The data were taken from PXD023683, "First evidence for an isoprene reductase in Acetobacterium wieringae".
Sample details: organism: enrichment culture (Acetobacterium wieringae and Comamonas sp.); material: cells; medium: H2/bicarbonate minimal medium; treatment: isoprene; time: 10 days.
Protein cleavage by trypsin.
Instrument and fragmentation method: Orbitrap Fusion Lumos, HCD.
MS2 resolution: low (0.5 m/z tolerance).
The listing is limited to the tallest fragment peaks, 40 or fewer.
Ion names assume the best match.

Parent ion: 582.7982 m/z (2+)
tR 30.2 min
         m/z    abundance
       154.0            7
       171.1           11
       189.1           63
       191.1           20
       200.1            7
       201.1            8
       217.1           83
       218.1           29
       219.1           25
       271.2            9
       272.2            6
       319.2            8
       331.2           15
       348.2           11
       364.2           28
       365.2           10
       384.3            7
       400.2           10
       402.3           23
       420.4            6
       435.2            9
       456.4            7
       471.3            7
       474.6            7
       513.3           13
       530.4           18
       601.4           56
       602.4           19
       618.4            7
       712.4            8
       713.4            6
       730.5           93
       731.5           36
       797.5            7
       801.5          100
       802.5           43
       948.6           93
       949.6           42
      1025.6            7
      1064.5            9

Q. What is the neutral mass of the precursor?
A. 1163.582 Da, which is the difference m/z − 1.00728 multiplied by 2.

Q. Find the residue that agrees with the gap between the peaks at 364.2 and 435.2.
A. The gap equals 71.0 and corresponds to alanine (A), which has a residue mass of 71.0.

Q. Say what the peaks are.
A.
ion	m/z
y2	218.1
y3	331.2
y4	402.3
y5	530.4
y6	601.4
y7	730.5
y8	801.5
y9	948.6
b2	217.1
b3	364.2
b4	435.2
y2-NH3	201.1
y4-H2O	384.3
y5-NH3	513.3
y7-H2O	712.4
b6-NH3	618.4
a2	189.1
b3 iso1	365.2
y6 iso1	602.4
y7 iso1	731.5
y8 iso1	802.5
y9 iso1	949.6

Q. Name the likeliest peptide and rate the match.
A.
- SEFAEAQALAK	99%

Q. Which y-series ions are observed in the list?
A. y2, y3, y4, y5, y6, y7, y8 and y9.

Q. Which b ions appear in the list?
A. b2, b3 and b4.

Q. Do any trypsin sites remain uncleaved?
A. No.